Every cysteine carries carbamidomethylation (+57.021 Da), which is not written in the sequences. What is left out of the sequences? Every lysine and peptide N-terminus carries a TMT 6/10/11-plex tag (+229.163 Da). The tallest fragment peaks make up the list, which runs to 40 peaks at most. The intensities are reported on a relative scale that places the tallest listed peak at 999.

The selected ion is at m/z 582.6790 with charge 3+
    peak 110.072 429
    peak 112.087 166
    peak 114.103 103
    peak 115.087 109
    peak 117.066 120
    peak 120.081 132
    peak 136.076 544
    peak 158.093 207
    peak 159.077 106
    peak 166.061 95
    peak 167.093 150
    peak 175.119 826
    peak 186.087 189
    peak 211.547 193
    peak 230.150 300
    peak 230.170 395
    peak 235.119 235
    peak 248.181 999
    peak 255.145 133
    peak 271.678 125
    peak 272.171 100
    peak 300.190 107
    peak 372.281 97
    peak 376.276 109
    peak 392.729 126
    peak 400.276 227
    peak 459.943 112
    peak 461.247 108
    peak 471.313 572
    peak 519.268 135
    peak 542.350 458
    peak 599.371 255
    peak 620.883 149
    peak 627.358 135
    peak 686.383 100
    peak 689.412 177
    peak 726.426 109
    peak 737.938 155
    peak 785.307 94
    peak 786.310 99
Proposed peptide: ASLPHATIVLNQPR
Probability: 90%
Chemical formula: C75[13C]4H133N22[15N]O21; Error: +0.0 ppm; Explained intensity: 30%; Cleavages seen: 4 of 13; Neutral mass: 1745.015 Da; Stretches of unproven order: A1-I8, L10-Q12
Assigned peaks:
ion	m/z
imm(H)	110.07
imm(R-NH3)	112.09
y1-NH3	158.09
y1	175.12
whole tag	230.17
y2-NH3	255.15
y2	272.17
y5	627.36
y6	726.43
b12^2+	737.94

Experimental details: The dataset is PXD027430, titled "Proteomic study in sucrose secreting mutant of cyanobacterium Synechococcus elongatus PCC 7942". The sample comes from Synechococcus elongatus PCC 7942 = FACHB-805. Recorded for this sample: strain: PCC 7942. The protease here was trypsin. Mass spectrometer used: Q Exactive HF.